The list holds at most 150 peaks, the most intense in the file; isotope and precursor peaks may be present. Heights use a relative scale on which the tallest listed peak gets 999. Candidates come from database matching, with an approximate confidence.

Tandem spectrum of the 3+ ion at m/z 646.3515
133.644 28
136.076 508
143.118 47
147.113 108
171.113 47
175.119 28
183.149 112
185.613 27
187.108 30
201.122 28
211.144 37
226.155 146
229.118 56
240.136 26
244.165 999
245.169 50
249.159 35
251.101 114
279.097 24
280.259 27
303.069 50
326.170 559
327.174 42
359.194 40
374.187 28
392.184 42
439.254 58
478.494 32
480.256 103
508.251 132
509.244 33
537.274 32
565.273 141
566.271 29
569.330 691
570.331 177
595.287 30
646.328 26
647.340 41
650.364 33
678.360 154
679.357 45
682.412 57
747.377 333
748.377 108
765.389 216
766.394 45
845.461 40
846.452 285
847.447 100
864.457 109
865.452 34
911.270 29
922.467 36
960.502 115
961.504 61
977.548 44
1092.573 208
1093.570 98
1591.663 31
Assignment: VAAEHGISVIDYLPLDPK, probability 0.99
Chemical formula: C89H141N21O27; Theoretical neutral mass: 1936.0306 Da; Precursor error: +1.1 ppm; Explained intensity: 90%; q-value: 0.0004; Precursor neutral mass: 1936.033 Da; Order not fixed by the main ion series: V1-A2, A3-H5, P14-L15
Labelled peaks: y1 +K (147.113) | y2 +P (244.165) | y3 +D (359.194) | y5 +PL (569.330) | y6 +L (682.412) | y8 +DY (960.502) | b2 +VA (171.113) | b5 +AEH (508.251) | b6 +G (565.273) | b7 +I (678.360) | b8 +S (765.389) | b9 +V (864.457) | b10 +I (977.548) | b11 +D (1092.573) | y2-H2O (226.155) | b8-H2O (747.377) | b8-H2O++ (374.187) | b9-H2O (846.452) | a2 (143.118) | a5 (480.256) | a6 (537.274) | a7 (650.364) | internal LP-CO (183.149) | internal SV (187.108) | internal IS (201.122) | internal LP (211.144) | internal ID (229.118) | internal DY-CO (251.101) | internal DY (279.097) | internal PLD (326.170) | internal IDY (392.184) | internal LPLD (439.254) | immonium Y (136.076) | y2 isotope (245.169) | internal PLD isotope (327.174) | b6 isotope (566.271) | y5 isotope (570.331) | b8-H2O isotope (748.377) | b8 isotope (766.394) | y8 isotope (961.504) | b11 isotope (1093.570)

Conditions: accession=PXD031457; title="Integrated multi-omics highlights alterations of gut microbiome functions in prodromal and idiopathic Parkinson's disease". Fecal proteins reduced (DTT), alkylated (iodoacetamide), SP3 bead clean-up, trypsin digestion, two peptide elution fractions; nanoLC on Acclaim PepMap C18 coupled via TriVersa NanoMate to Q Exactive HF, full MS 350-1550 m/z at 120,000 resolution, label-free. Experimental condition: organism: human gut metagenome; material: feces. enzyme=trypsin. Mass spectrometer used: Q Exactive HF.